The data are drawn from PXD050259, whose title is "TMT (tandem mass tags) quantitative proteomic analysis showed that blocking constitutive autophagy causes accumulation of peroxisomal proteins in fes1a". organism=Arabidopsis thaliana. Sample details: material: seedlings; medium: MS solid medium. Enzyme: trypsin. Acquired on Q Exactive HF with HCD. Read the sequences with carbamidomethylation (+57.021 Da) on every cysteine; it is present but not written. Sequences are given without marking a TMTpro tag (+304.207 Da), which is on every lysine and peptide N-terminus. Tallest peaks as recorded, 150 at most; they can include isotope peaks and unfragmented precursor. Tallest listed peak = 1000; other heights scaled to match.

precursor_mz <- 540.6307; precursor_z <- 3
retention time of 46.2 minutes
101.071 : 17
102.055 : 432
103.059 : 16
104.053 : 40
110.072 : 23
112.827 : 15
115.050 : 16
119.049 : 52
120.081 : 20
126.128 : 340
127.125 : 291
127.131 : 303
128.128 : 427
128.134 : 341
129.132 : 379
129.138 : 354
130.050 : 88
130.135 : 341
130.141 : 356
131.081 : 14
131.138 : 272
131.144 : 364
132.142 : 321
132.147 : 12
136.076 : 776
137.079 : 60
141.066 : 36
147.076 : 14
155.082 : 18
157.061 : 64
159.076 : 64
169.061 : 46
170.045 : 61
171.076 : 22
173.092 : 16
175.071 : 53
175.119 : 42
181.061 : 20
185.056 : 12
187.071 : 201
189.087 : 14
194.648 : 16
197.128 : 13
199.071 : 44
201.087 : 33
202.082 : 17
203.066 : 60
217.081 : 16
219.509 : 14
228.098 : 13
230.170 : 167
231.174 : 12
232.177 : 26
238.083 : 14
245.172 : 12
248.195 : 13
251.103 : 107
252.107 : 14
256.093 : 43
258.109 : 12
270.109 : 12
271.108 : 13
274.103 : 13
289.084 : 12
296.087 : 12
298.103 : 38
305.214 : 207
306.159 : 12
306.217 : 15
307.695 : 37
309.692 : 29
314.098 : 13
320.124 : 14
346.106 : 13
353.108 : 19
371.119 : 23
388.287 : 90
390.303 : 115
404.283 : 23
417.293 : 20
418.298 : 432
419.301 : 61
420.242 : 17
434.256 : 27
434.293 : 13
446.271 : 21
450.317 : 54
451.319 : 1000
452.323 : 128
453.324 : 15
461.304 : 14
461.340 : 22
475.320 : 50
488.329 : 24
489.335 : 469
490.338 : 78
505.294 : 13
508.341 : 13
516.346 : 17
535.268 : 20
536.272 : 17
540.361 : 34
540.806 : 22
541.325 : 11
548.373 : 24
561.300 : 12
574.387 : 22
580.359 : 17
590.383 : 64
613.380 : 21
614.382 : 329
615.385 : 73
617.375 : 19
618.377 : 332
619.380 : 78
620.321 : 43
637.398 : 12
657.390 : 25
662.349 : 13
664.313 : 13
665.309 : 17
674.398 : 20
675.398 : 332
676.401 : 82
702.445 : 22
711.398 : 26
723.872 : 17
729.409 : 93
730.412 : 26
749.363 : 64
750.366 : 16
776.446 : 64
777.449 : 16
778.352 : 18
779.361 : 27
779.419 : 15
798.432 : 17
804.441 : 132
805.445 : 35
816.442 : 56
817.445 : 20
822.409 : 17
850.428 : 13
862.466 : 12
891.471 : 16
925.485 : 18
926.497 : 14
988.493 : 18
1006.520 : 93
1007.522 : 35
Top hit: LAEGESDYK
Confidence: firm, 99%
Modifications: only the fixed ones | Molecular formula: C59[13C]14H116N12[15N]4O24 | Mass error: +0.2 ppm | Explained intensity: 82% | Bonds covered: 8 of 8 | Precursor neutral mass: 1618.870 Da | Residues the ladder does not order: none
Labelled peaks:
immonium E 102.055
immonium E M+1 103.059
reporter ion 126.128
reporter ion 127.125
reporter ion 127.131
reporter ion 128.128
reporter ion 128.134
reporter ion 129.132
reporter ion 129.138
reporter ion 130.135
reporter ion 130.141
reporter ion 131.138
reporter ion 131.144
reporter ion 132.142
reporter ion 132.147
immonium Y 136.076
immonium Y M+1 137.079
int EG-28 159.076
int EG-18 169.061
int AE-28 173.092
int SD-28 175.071
int SD-18 185.056
int EG 187.071
int ES-28 189.087
int ES-18 199.071
int AE 201.087
int SD 203.066
int ES 217.081
int GES-18 256.093
int AEG 258.109
int GES 274.103
cleaved tag 305.214
cleaved tag M+1 306.217
y2^2 307.695
a1 390.303
b1 418.298
b1 M+1 419.301
y1-17 434.293
y1 451.319
y1 M+1 452.323
y1 M+2 453.324
a2 461.340
b2 489.335
b2 M+1 490.338
a3 590.383
y2 614.382
y2 M+1 615.385
b3 618.377
b3 M+1 619.380
b4-18 657.390
b4 675.398
b4 M+1 676.401
y3-18 711.398
y3 729.409
y3 M+1 730.412
a5 776.446
a5 M+1 777.449
y4-18 798.432
b5 804.441
b5 M+1 805.445
y4 816.442
y4 M+1 817.445
b6 891.471
b7-18 988.493